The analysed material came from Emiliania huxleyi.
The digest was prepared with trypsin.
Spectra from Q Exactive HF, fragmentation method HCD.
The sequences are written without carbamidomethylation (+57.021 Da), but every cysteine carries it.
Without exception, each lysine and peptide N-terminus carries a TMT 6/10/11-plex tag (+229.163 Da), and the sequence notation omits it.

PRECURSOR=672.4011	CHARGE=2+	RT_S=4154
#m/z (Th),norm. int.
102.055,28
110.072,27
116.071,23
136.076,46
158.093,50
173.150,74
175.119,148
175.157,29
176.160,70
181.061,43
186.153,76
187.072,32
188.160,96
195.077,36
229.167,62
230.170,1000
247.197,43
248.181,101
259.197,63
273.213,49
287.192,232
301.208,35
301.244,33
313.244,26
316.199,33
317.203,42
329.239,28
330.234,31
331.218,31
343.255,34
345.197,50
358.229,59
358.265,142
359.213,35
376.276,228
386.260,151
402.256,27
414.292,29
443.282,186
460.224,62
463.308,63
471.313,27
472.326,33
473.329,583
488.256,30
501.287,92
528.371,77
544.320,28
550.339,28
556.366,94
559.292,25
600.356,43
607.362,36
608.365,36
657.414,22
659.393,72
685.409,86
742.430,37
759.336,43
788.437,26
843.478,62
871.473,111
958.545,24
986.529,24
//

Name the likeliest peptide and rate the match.
#1 GVGIEGEPK | very strong, 99%

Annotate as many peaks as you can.
E immonium 102.055, cleaved tag 230.170, a1 259.197, b1 287.192, a2 358.265, y1 376.276, b2 386.260, b3 443.282, y2 473.329, a4 528.371, b4 556.366, a5 657.414, y4 659.393, b5 685.409, b6 742.430, y5 788.437, a7 843.478, b7 871.473, y7 958.545

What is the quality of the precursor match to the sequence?
The theoretical m/z is 672.4004, which gives an error of +1.1 ppm.